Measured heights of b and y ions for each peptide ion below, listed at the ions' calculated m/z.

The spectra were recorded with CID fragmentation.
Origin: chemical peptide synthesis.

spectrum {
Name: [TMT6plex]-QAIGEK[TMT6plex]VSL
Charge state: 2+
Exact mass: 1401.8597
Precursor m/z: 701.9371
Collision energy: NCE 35
| mass | Rel. Int. | annotation |
| ----- | ----- | ----- |
| 358.23 | 40.0 | b1 |
| 429.27 | 44.0 | b2 |
| 542.35 | 40.0 | b3 |
| 543.34 | 96.0 | b6²⁺ |
| 592.87 | 100.0 | b7²⁺ |
| 599.37 | 10.0 | b4 |
| 636.39 | 65.0 | b8²⁺ |
| 675.46 | 29.0 | y4 |
| 728.41 | 29.0 | b5 |
| 804.50 | 7.0 | y5 |
| 861.52 | 66.0 | y6 |
| 974.61 | 33.0 | y7 |
| 1045.65 | 49.0 | y8 |
}

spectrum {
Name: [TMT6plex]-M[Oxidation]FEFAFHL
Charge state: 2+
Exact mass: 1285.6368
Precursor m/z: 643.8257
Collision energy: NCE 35
| mass | Rel. Int. | annotation |
| ----- | ----- | ----- |
| 269.16 | 20.0 | y2 |
| 416.23 | 7.0 | y3 |
| 455.73 | 3.0 | y7²⁺ |
| 487.27 | 4.0 | y4 |
| 524.27 | 2.0 | b2 |
| 578.28 | 100.0 | b7²⁺ |
| 634.33 | 21.0 | y5 |
| 653.32 | 5.0 | b3 |
| 800.39 | 6.0 | b4 |
| 871.42 | 21.0 | b5 |
| 910.45 | 1.0 | y7 |
| 1018.49 | 69.0 | b6 |
}

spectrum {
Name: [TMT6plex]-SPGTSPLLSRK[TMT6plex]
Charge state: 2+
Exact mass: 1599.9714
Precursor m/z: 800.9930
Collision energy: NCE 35
| mass | Rel. Int. | annotation |
| ----- | ----- | ----- |
| 317.20 | 35.0 | b1 |
| 376.28 | 23.0 | y1 |
| 414.26 | 2.0 | b2 |
| 471.28 | 5.0 | b3 |
| 515.33 | 7.0 | y7²⁺ |
| 532.38 | 3.0 | y2 |
| 565.86 | 3.0 | y8²⁺ |
| 572.32 | 10.0 | b4 |
| 594.37 | 2.0 | y9²⁺ |
| 613.36 | 14.0 | b10²⁺ |
| 619.41 | 8.0 | y3 |
| 642.90 | 100.0 | y10²⁺ |
| 659.36 | 15.0 | b5 |
| 732.49 | 5.0 | y4 |
| 756.41 | 3.0 | b6 |
| 845.58 | 2.0 | y5 |
| 869.49 | 7.0 | b7 |
| 942.63 | 28.0 | y6 |
| 982.58 | 9.0 | b8 |
| 1029.66 | 14.0 | y7 |
| 1069.61 | 4.0 | b9 |
| 1130.71 | 6.0 | y8 |
| 1187.73 | 7.0 | y9 |
| 1225.71 | 16.0 | b10 |
| 1284.78 | 94.0 | y10 |
}

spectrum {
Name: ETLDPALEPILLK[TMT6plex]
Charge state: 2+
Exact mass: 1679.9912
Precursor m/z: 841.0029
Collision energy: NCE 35
| mass | Rel. Int. | annotation |
| ----- | ----- | ----- |
| 376.28 | 12.0 | y1 |
| 459.21 | 3.0 | b4 |
| 471.32 | 2.0 | y6²⁺ |
| 489.36 | 9.0 | y2 |
| 556.26 | 1.0 | b5 |
| 602.44 | 7.0 | y3 |
| 611.90 | 35.0 | y9²⁺ |
| 627.30 | 5.0 | b6 |
| 669.42 | 5.0 | y10²⁺ |
| 715.53 | 2.0 | y4 |
| 725.96 | 3.0 | y11²⁺ |
| 740.38 | 17.0 | b7 |
| 776.48 | 6.0 | y12²⁺ |
| 812.58 | 100.0 | y5 |
| 869.43 | 33.0 | b8 |
| 941.62 | 35.0 | y6 |
| 966.48 | 1.0 | b9 |
| 1054.71 | 10.0 | y7 |
| 1079.56 | 3.0 | b10 |
| 1125.74 | 2.0 | y8 |
| 1192.65 | 3.0 | b11 |
| 1222.80 | 19.0 | y9 |
| 1305.73 | 7.0 | b12 |
| 1337.82 | 3.0 | y10 |
| 1450.91 | 1.0 | y11 |
}

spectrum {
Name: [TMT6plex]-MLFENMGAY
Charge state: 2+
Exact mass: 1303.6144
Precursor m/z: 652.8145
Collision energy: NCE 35
| mass | Rel. Int. | annotation |
| ----- | ----- | ----- |
| 253.12 | 12.5 | y2 |
| 310.14 | 25.0 | y3 |
| 441.18 | 25.0 | y4 |
| 474.29 | 12.5 | b2 |
| 555.22 | 25.0 | y5 |
| 621.36 | 75.0 | b3 |
| 684.27 | 25.0 | y6 |
| 750.41 | 25.0 | b4 |
| 864.45 | 75.0 | b5 |
| 995.49 | 75.0 | b6 |
| 1052.51 | 62.5 | b7 |
| 1123.55 | 100.0 | b8 |
}

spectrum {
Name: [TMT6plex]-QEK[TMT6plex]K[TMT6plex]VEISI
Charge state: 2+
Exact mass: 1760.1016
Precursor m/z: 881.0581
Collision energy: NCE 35
| mass | Rel. Int. | annotation |
| ----- | ----- | ----- |
| 358.23 | 1.0 | b1 |
| 459.30 | 1.0 | y6²⁺ |
| 487.27 | 7.0 | b2 |
| 601.40 | 9.0 | b4²⁺ |
| 637.93 | 9.0 | y7²⁺ |
| 650.93 | 19.0 | b5²⁺ |
| 702.45 | 3.0 | y8²⁺ |
| 715.45 | 100.0 | b6²⁺ |
| 771.99 | 59.0 | b7²⁺ |
| 815.51 | 33.0 | b8²⁺ |
| 844.53 | 4.0 | b3 |
| 917.59 | 4.0 | y6 |
| 1201.79 | 2.0 | b4 |
| 1274.84 | 5.0 | y7 |
| 1403.89 | 3.0 | y8 |
}

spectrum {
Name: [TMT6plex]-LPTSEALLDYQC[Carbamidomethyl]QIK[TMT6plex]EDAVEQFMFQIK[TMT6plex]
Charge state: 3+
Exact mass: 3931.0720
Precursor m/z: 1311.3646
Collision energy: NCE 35
| mass | Rel. Int. | annotation |
| ----- | ----- | ----- |
| 376.28 | 2.2 | y1 |
| 489.36 | 8.7 | y2 |
| 541.35 | 2.2 | b3 |
| 617.42 | 6.5 | y3 |
| 735.40 | 2.2 | y10²⁺ |
| 757.43 | 13.0 | b5 |
| 764.49 | 8.7 | y4 |
| 828.47 | 8.7 | b6 |
| 857.44 | 4.3 | y12²⁺ |
| 895.53 | 10.9 | y5 |
| 941.55 | 19.6 | b7 |
| 1036.07 | 23.9 | y13²⁺ |
| 1042.60 | 15.2 | y6 |
| 1054.63 | 13.0 | b8 |
| 1092.61 | 6.5 | y14²⁺ |
| 1110.11 | 19.6 | b15²⁺ |
| 1156.64 | 6.5 | y15²⁺ |
| 1169.66 | 43.5 | b9 |
| 1170.65 | 28.3 | y7 |
| 1174.63 | 23.9 | b16²⁺ |
| 1232.15 | 82.6 | b17²⁺ |
| 1236.66 | 17.4 | y16²⁺ |
| 1267.66 | 39.1 | b18²⁺ |
| 1299.70 | 8.7 | y8 |
| 1317.20 | 2.2 | b19²⁺ |
| 1332.72 | 6.5 | b10 |
| 1382.22 | 65.2 | y18²⁺ |
| 1398.77 | 6.5 | y9 |
| 1439.73 | 21.7 | y19²⁺ |
| 1445.75 | 21.7 | b21²⁺ |
| 1460.78 | 2.2 | b11 |
| 1469.80 | 54.3 | y10 |
| 1496.27 | 13.0 | y20²⁺ |
| 1519.28 | 13.0 | b22²⁺ |
| 1552.81 | 15.2 | y21²⁺ |
| 1584.83 | 30.4 | y11 |
| 1588.33 | 15.2 | y22²⁺ |
| 1620.81 | 4.3 | b12 |
| 1652.85 | 6.5 | y23²⁺ |
| 1658.34 | 4.3 | b24²⁺ |
| 1696.37 | 8.7 | y24²⁺ |
| 1713.87 | 6.5 | y12 |
| 1722.37 | 8.7 | b25²⁺ |
| 1746.89 | 4.3 | y25²⁺ |
| 1748.87 | 2.2 | b13 |
| 1778.91 | 26.1 | b26²⁺ |
| 1795.42 | 100.0 | y26²⁺ |
| 1861.96 | 8.7 | b14 |
}

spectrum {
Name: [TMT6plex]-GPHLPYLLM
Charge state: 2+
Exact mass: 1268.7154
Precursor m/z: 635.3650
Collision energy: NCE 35
| mass | Rel. Int. | annotation |
| ----- | ----- | ----- |
| 263.14 | 2.0 | y2 |
| 317.70 | 3.0 | b4²⁺ |
| 366.22 | 3.0 | b5²⁺ |
| 376.23 | 1.0 | y3 |
| 447.76 | 35.0 | b6²⁺ |
| 504.30 | 100.0 | b7²⁺ |
| 521.30 | 19.0 | b3 |
| 539.29 | 2.0 | y4 |
| 560.84 | 67.0 | b8²⁺ |
| 749.43 | 3.0 | y6 |
| 894.50 | 3.0 | b6 |
| 1007.59 | 5.0 | b7 |
}

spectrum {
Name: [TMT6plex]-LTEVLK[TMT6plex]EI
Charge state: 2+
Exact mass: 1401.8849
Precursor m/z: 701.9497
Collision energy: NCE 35
| mass | Rel. Int. | annotation |
| ----- | ----- | ----- |
| 343.25 | 17.0 | b1 |
| 444.30 | 7.0 | b2 |
| 530.83 | 5.0 | y7²⁺ |
| 571.88 | 55.0 | b6²⁺ |
| 573.34 | 28.0 | b3 |
| 618.40 | 23.0 | y3 |
| 636.40 | 100.0 | b7²⁺ |
| 672.41 | 25.0 | b4 |
| 731.49 | 20.0 | y4 |
| 785.50 | 14.0 | b5 |
| 830.55 | 20.0 | y5 |
| 959.60 | 11.0 | y6 |
| 1060.65 | 38.0 | y7 |
}

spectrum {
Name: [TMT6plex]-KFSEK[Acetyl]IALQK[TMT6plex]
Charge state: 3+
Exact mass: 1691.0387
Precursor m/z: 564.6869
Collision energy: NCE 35
| mass | Rel. Int. | annotation |
| ----- | ----- | ----- |
| 188.64 | 2.0 | y1²⁺ |
| 253.17 | 4.0 | b2²⁺ |
| 309.21 | 8.0 | y3²⁺ |
| 344.73 | 8.0 | y4²⁺ |
| 376.28 | 82.0 | y1 |
| 401.27 | 7.0 | y5²⁺ |
| 446.26 | 22.0 | b5²⁺ |
| 486.33 | 10.0 | y6²⁺ |
| 502.80 | 82.0 | b6²⁺ |
| 504.33 | 92.0 | y2 |
| 505.33 | 25.0 | b2 |
| 538.32 | 79.0 | b7²⁺ |
| 550.85 | 5.0 | y7²⁺ |
| 592.37 | 1.0 | b3 |
| 594.36 | 99.0 | y8²⁺ |
| 617.42 | 46.0 | y3 |
| 658.89 | 100.0 | b9²⁺ |
| 667.90 | 2.0 | y9²⁺ |
| 688.46 | 42.0 | y4 |
| 721.41 | 6.0 | b4 |
| 801.54 | 6.0 | y5 |
| 891.51 | 7.0 | b5 |
| 971.65 | 2.0 | y6 |
| 1004.60 | 8.0 | b6 |
| 1075.63 | 4.0 | b7 |
}

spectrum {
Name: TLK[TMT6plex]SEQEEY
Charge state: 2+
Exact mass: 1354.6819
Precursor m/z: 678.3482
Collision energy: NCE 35
| mass | Rel. Int. | annotation |
| ----- | ----- | ----- |
| 311.12 | 3.0 | y2 |
| 330.22 | 1.0 | b4²⁺ |
| 440.17 | 3.0 | y3 |
| 458.77 | 3.0 | b6²⁺ |
| 523.29 | 16.0 | b7²⁺ |
| 568.22 | 6.0 | y4 |
| 571.28 | 8.0 | y7²⁺ |
| 572.40 | 33.0 | b3 |
| 587.81 | 100.0 | b8²⁺ |
| 627.82 | 2.0 | y8²⁺ |
| 659.43 | 8.0 | b4 |
| 697.27 | 1.0 | y5 |
| 784.30 | 11.0 | y6 |
| 788.47 | 18.0 | b5 |
| 916.53 | 23.0 | b6 |
| 1045.57 | 18.0 | b7 |
| 1141.56 | 5.0 | y7 |
| 1174.62 | 2.0 | b8 |
}